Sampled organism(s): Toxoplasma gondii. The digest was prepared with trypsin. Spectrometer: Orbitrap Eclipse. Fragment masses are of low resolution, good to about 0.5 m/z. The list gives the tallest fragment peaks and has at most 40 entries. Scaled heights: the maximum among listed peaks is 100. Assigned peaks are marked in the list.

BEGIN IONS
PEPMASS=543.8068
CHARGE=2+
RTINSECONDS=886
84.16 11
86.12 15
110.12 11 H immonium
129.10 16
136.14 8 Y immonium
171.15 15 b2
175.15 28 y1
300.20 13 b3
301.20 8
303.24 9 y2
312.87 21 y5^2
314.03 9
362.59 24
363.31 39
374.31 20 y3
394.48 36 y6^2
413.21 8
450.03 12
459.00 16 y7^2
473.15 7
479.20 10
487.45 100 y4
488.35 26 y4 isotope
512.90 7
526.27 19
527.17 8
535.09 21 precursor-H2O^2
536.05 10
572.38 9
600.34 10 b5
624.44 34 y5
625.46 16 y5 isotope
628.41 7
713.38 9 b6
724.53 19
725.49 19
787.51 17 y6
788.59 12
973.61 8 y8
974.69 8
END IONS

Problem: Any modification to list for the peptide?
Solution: No, nothing to report.

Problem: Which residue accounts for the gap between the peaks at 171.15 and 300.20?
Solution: The observed gap, 129.05, agrees with the residue mass of glutamate (E), 129.04.

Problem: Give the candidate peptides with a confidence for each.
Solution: LGEYHLAKR, probability 99%

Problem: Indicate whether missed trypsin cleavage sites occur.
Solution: 1, namely after K8.